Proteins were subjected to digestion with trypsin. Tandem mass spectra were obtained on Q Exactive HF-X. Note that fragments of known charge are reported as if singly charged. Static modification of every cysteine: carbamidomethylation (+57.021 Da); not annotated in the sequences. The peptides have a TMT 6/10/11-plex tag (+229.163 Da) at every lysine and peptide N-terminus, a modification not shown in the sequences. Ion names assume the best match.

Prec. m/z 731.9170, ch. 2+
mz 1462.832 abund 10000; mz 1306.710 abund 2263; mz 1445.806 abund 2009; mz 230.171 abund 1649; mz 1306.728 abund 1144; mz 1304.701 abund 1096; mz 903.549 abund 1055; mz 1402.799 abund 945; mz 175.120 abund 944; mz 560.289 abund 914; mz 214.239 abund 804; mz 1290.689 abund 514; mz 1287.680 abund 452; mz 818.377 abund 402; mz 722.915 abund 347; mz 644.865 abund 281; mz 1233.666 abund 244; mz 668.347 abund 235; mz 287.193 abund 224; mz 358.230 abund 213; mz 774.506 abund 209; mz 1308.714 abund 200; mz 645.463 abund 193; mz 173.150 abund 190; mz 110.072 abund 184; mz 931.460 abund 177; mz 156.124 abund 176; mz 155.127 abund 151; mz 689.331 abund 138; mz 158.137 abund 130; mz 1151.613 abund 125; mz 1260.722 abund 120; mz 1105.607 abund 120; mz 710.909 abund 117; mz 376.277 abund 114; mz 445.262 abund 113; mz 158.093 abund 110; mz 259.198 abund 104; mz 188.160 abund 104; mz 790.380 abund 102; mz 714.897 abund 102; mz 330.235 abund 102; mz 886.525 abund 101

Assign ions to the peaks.
- 175.12: y1 +R
- 645.46: y3 +IK
- 774.51: y4 +E
- 903.55: y5 +E
- 1105.61: y7 +SD
- 287.19: b1 +G
- 358.23: b2 +A
- 445.26: b3 +S
- 560.29: b4 +D
- 689.33: b5 +E
- 818.38: b6 +E
- 931.46: b7 +I
- 644.87: b8++ +K
- 158.09: y1-NH3
- 886.53: y5-NH3
- 259.20: a1
- 330.24: a2
- 790.38: a6
- 722.92: precursor-H2O++
- 1462.83: precursor
- 230.17: cleaved tag

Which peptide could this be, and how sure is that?
GASDEEIKR (confidence 0.99)